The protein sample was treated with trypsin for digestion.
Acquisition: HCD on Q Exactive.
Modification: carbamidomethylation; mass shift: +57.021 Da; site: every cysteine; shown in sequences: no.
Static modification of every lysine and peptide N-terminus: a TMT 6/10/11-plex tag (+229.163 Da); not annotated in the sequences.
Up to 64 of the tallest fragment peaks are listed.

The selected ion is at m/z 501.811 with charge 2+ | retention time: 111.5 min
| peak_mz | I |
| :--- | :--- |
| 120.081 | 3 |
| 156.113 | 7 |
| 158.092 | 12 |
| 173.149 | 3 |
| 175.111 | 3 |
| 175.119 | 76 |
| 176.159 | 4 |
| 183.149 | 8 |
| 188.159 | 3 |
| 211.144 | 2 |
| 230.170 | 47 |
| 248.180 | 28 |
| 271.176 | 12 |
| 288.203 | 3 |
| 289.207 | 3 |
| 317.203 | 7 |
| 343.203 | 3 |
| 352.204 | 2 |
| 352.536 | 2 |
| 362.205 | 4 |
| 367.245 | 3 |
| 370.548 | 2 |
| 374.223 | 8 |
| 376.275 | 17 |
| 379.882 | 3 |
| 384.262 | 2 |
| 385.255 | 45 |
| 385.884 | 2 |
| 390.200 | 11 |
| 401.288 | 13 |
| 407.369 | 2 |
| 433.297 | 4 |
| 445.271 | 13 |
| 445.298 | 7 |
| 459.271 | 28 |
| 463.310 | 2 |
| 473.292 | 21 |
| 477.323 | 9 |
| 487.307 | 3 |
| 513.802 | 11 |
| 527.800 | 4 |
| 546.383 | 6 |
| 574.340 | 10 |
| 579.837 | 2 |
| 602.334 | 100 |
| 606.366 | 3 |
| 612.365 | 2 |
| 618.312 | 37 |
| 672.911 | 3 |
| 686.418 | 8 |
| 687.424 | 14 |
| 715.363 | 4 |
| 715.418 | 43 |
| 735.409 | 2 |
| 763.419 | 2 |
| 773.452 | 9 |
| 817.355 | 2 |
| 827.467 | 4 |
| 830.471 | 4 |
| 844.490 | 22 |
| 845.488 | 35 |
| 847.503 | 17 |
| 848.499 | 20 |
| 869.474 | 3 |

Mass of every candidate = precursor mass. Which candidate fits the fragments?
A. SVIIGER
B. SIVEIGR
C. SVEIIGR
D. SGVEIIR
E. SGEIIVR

D, that is, SGVEIIR. Totals of matched b and y ions: 3 for A, 3 for B, 3 for C, 9 for D and 4 for E.

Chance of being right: 0.95
Fragment ions: 158.092 (y1-NH3); 175.119 (y1); 230.170 (tag ion); 271.176 (y2-NH3); 288.203 (y2); 289.207 (a1); 317.203 (b1); 374.223 (b2); 384.262 (y3-NH3); 401.288 (y3); 445.298 (a3); 473.292 (b3); 574.340 (a4); 602.334 (b4); 612.365 (y5-NH3); 686.418 (y6); 687.424 (a5); 715.418 (b5)